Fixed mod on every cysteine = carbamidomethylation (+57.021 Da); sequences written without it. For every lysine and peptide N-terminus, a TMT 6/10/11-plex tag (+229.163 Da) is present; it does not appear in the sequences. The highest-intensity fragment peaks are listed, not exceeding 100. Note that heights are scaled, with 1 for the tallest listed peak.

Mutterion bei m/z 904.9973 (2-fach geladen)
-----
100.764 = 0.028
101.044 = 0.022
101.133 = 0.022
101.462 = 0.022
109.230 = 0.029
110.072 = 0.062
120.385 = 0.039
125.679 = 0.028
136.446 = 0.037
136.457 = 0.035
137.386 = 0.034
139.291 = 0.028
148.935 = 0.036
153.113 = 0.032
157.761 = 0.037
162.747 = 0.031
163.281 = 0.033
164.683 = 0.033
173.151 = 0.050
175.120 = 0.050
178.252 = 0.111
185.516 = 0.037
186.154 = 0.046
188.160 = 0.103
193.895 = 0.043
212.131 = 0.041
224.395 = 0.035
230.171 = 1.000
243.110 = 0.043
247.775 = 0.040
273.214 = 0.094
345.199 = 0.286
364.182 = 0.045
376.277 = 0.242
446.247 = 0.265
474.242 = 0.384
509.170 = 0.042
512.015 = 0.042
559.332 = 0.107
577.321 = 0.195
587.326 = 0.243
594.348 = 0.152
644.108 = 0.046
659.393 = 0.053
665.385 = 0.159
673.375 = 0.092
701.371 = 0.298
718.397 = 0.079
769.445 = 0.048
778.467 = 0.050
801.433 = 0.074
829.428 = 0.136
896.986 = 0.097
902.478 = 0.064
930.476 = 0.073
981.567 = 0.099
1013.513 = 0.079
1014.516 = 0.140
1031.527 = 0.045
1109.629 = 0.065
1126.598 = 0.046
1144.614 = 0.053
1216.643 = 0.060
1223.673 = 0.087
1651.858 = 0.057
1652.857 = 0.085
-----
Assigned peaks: 376.277 is y1 +K, 594.348 is y2 +W(diox), 665.385 is y3 +A, 778.467 is y4 +L, 345.199 is b1 +D, 474.242 is b2 +E, 587.326 is b3 +L, 701.371 is b4 +N, 829.428 is b5 +Q, 930.476 is b6 +T, 1031.527 is b7 +T, 1144.614 is b8 +L, 577.321 is y2-NH3, 1013.513 is b7-H2O, 1126.598 is b8-H2O, 446.247 is a2, 559.332 is a3, 673.375 is a4, 801.433 is a5, 902.478 is a6, 243.110 is internal NQ, 230.171 is tag ion
Leading candidate: DELNQTTLAW(diox)K
Reliability: 0.90
Modifications: dioxidation on W10
Mass error: +4.4 ppm
Matched intensity: 64%
From protein: Uncharacterized protein (Dhaf_4042, B8FT36)
Position in protein: 112-122
Observed mass: 1807.980 Da

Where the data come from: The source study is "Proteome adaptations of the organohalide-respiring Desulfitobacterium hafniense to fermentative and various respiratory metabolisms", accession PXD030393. The biological source of the sample is Desulfitobacterium hafniense DCB-2. Sample details: strain: DCB-2; material: cells; extract: OFF-Gel peptide fraction; fraction: 01. The peptides come from proteins digested with trypsin. Fragmentation by HCD; spectra measured on Orbitrap Fusion Lumos.